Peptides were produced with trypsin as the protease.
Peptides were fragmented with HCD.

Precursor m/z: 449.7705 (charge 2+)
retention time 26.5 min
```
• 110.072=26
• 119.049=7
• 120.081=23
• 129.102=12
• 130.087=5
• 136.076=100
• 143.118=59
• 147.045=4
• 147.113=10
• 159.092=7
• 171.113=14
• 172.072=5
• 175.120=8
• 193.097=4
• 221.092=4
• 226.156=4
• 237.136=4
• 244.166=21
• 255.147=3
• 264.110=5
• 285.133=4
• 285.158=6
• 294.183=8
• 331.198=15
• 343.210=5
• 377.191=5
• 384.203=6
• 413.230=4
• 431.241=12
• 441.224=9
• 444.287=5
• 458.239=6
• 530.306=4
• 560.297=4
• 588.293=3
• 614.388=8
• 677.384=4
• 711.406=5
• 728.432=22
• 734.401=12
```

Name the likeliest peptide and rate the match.
- AVNGLLSPK [0.99]

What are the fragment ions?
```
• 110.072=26 n/a
• 119.049=7 n/a
• 120.081=23 n/a
• 129.102=12 y1-H2O+
• 130.087=5 y1-NH3+
• 136.076=100 n/a
• 143.118=59 a2+
• 147.045=4 n/a
• 147.113=10 y1+
• 159.092=7 n/a
• 171.113=14 b2+
• 172.072=5 n/a
• 175.120=8 n/a
• 193.097=4 n/a
• 221.092=4 n/a
• 226.156=4 y2-H2O+
• 237.136=4 n/a
• 244.166=21 y2+
• 255.147=3 n/a
• 264.110=5 n/a
• 285.133=4 n/a
• 285.158=6 b3+
• 294.183=8 n/a
• 331.198=15 y3+
• 343.210=5 n/a
• 377.191=5 n/a
• 384.203=6 n/a
• 413.230=4 n/a
• 431.241=12 n/a
• 441.224=9 n/a
• 444.287=5 y4+
• 458.239=6 n/a
• 530.306=4 n/a
• 560.297=4 n/a
• 588.293=3 n/a
• 614.388=8 y6+
• 677.384=4 n/a
• 711.406=5 y7-NH3+
• 728.432=22 y7+
• 734.401=12 n/a
```

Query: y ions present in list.
y1, y2, y3, y4, y6 and y7.

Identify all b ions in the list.
b2 and b3.

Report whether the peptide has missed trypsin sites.
None present.